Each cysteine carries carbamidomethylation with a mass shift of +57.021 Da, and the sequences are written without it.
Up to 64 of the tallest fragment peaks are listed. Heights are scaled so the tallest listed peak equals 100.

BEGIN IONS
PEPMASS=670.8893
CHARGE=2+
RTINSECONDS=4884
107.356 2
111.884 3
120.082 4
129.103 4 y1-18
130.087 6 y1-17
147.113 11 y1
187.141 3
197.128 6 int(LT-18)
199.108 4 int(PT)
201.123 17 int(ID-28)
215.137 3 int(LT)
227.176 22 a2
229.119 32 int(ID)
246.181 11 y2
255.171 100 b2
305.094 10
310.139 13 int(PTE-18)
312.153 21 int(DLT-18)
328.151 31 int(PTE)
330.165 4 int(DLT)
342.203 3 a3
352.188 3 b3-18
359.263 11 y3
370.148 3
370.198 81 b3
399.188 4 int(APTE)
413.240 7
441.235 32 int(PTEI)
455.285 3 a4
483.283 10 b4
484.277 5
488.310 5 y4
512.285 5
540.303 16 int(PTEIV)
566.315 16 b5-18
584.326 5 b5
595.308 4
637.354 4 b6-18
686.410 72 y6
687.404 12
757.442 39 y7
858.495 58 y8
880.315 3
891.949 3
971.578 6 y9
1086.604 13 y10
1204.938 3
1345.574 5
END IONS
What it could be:
1. [+27.9949]-LIDLTAPTEIVK | good
Mods: formylation on the N-terminus; Precursor error: +3.1 ppm; Matched intensity: 90%; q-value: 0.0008; Protein match: Small ribosomal subunit protein uS10 domain-containing protein (SMACR_05897, A0A8S8ZYX1); Location: 190-201; Organism: Sordaria macrospora; Measured neutral mass: 1339.764 Da; Order not shown by the fragments: L1-I2, P7-T8

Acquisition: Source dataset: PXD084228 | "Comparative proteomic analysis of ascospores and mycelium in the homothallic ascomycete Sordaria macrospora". The sample comes from Sordaria macrospora. The study compares the proteomes of wild-type Sordaria macrospora sexual spores (ascospores) and vegetative mycelium to understand spore stress resistance. Three biological replicates per stage were analysed by label-free quantitative LC-MS after gel fractionation of each sample. Experimental condition: genotype: wild type; medium: SWG medium. The digest was prepared with trypsin. Peptides were fragmented with HCD and the spectra were recorded on Q Exactive HF.